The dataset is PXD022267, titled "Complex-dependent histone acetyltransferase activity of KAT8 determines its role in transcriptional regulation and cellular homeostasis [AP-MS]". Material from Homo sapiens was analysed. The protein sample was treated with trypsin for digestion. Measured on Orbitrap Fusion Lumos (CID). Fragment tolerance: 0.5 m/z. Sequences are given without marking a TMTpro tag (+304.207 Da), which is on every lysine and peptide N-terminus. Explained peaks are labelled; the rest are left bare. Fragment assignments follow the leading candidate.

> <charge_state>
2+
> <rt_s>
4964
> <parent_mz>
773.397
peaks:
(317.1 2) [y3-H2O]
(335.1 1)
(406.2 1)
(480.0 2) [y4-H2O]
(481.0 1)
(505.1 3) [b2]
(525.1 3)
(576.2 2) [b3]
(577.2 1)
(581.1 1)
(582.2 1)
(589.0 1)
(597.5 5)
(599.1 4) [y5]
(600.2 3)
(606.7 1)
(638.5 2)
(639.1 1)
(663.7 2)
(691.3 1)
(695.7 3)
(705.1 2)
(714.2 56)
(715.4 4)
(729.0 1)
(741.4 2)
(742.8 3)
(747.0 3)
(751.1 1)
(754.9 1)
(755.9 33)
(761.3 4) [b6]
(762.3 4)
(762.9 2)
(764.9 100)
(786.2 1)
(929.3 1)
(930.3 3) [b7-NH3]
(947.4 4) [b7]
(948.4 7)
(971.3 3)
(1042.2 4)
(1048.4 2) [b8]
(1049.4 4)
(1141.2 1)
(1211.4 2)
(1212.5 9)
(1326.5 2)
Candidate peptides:
1) TVAGGAWTYNTT: high, 85%
Mods: only the fixed ones
Formula: C63[13C]7H105N15[15N]2O22
Calculated mass: 1544.7796 Da
Explained intensity: 9%
Bond coverage: 5 of 11
From protein: Large ribosomal subunit protein eL43 (RPL37A, P61513)
Precursor neutral mass: 1544.779 Da
Specificity: one end was not made by the enzyme
Residues the ladder does not order: T1-V2, G4-A6, Y9-T12